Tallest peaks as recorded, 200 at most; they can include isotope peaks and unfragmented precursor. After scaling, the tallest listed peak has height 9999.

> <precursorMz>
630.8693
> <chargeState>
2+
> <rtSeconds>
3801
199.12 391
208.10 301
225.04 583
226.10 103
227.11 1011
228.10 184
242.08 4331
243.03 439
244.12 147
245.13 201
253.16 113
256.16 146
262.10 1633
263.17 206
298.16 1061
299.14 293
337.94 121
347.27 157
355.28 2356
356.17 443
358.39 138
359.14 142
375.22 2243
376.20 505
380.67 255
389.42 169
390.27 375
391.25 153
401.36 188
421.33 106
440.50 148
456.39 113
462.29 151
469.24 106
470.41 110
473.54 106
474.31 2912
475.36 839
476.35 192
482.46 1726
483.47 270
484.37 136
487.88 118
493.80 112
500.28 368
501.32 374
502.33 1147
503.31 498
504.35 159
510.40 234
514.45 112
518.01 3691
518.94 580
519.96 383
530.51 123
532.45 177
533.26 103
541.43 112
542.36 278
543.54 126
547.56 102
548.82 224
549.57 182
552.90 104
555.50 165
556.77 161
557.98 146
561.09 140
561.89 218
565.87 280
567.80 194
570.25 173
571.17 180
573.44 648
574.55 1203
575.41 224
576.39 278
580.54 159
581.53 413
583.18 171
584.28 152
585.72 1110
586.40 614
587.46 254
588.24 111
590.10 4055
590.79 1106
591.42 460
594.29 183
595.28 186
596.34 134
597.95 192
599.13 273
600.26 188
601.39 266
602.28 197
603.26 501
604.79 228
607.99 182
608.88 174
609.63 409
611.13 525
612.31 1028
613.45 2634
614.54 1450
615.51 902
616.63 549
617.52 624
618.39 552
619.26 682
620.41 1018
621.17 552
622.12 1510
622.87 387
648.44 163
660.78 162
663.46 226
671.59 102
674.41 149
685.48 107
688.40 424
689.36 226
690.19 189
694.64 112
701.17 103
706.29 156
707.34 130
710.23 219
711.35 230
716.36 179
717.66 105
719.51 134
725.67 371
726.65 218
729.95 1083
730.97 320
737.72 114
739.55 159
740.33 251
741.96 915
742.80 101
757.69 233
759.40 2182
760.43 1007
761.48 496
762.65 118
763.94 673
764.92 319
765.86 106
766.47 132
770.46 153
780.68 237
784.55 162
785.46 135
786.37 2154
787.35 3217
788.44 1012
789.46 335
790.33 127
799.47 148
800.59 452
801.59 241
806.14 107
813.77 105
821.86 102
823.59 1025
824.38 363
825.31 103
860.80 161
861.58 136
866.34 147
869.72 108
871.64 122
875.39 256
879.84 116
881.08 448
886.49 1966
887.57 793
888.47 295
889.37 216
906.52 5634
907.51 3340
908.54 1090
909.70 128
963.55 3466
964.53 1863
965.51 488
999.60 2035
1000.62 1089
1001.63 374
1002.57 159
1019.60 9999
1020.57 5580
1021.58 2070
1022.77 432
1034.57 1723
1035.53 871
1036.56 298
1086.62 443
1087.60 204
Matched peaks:
262.10: y2
375.22: y3
474.31: y4
573.44: y5
759.40: y7
906.52: y8
1019.60: y9
574.55: y10++
242.08: b2
355.28: b3
502.33: b4
688.40: b6
787.35: b7
886.49: b8
999.60: b9
1086.62: b10
245.13: y2-NH3
225.04: b2-NH3
613.45: y6-NH3 or b5-H2O
622.12: precursor-H2O++
356.17: b3 M+1
376.20: y3 M+1
475.36: y4 M+1
503.31: b4 M+1
689.36: b6 M+1
760.43: y7 M+1
788.44: b7 M+1
887.57: b8 M+1
907.51: y8 M+1
1000.62: b9 M+1
1020.57: y9 M+1
1087.60: b10 M+1
Best match: IQIFEGVVISR (confidence 0.99)
Modified residues: none | Elemental formula: C58H97N15O16 | Calculated mass: 1259.7238 Da | Precursor mass error: +0.2 ppm | Intensity explained: 48% | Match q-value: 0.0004 | Measured neutral mass: 1259.724 Da

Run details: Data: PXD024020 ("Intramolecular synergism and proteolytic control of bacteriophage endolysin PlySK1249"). Species listed for the study: Streptococcus agalactiae FSL S3-026 and Streptococcus dysgalactiae subsp. equisimilis SK1249. Proteins were digested with trypsin. MS2 resolution: low (0.5 m/z tolerance).